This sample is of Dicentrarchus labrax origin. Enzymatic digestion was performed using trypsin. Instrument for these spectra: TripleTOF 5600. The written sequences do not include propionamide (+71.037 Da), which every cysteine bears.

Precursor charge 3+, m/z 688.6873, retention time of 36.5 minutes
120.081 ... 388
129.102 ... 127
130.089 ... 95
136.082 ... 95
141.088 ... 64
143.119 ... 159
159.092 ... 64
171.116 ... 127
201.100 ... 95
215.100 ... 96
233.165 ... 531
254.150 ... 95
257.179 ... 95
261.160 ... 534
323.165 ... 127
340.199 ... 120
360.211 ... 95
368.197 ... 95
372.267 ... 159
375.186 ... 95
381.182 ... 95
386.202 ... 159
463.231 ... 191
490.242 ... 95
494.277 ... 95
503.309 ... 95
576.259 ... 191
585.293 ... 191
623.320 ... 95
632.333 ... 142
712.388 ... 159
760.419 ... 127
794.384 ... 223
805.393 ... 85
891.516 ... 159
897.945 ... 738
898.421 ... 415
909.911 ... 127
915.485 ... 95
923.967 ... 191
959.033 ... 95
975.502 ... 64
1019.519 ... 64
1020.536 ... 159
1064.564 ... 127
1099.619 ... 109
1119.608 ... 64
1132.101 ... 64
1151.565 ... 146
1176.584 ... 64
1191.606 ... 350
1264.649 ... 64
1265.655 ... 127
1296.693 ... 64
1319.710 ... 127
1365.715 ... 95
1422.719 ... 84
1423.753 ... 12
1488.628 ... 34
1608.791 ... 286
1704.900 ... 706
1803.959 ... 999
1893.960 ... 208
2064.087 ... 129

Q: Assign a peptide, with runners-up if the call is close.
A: GIVWGEGTLMEYLENPKK
Estimated probability: 0.99
Other possibilities: none

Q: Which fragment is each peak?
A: y1-18 = 129.102; y1-17 = 130.089; a2 = 143.119; Imm-W = 159.092; b2 = 171.116; internal NPK = 340.199; y3 = 372.267; y15^2 = 897.945; y8 = 1020.536; y9 = 1151.565; y10 = 1264.649; y11 = 1365.715; y12 = 1422.719; y14 = 1608.791; y16 = 1893.960